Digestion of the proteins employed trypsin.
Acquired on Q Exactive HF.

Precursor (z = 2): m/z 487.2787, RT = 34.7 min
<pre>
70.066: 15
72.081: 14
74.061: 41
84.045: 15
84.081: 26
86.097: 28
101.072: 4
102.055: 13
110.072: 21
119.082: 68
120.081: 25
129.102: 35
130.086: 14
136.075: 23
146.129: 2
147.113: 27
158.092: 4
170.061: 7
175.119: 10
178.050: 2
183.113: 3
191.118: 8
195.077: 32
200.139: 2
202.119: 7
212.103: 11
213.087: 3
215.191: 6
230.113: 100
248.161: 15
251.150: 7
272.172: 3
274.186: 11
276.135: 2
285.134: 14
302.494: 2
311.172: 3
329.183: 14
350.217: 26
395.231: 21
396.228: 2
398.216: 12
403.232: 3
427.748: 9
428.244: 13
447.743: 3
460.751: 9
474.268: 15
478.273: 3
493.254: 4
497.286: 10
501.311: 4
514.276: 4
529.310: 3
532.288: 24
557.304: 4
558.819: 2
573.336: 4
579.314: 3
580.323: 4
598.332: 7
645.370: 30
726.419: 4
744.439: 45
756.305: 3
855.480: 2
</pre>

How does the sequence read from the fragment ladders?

The neutral mass calculated from the precursor m/z 487.2787 and charge 2+ is 972.543 Da.

Start at 19.018 (water plus a proton) and follow the y series from the C-terminus:
y1 147.113: +128.095 = K
y2 248.161: +101.048 = T
y3 395.231: +147.070 = F
y4 532.288: +137.057 = H
y5 645.370: +113.082 = L/I
y6 744.439: +99.069 = V
The whole peptide (MH+) lies 229.11 above the last y ion, matching a gap that could be Q + T

b ions: N-terminus first, starting mass one proton (1.007):
b2 230.113: +229.106 = a gap that could be Q + T
b3 329.183: +99.070 = V

What the steps support is [229.106 Da]VLHFTK; they leave the rest open. Read L as L or I.

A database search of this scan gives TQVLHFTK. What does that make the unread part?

TQ weighs 229.106, for the gap of 229.106.
Total: 972.539 Da calculated, 972.543 Da from the precursor.

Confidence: 99%
Peaks accounted for: 147.113 [y1] | 248.161 [y2] | 395.231 [y3] | 532.288 [y4] | 645.370 [y5] | 744.439 [y6] | 230.113 [b2] | 329.183 [b3] | 129.102 [y1-H2O] | 130.086 [y1-NH3] | 514.276 [y4-H2O] | 855.480 [y7-NH3] | 427.748 [y7-H2O++] | 428.244 [y7-NH3++] | 212.103 [b2-H2O] | 213.087 [b2-NH3] | 311.172 [b3-H2O] | 74.061 [a1] | 202.119 [a2] | 478.273 [precursor-H2O++] | 251.150 [internal LH] | 285.134 [internal HF] | 350.217 [internal VLH] | 398.216 [internal LHF] | 497.286 [internal VLHF] | 72.081 [Imm-V] | 84.045 [Imm-Q-NH3] | 84.081 [Imm-K-NH3] | 86.097 [Imm-L/I] | 101.072 [Imm-Q] | 110.072 [Imm-H] | 120.081 [Imm-F]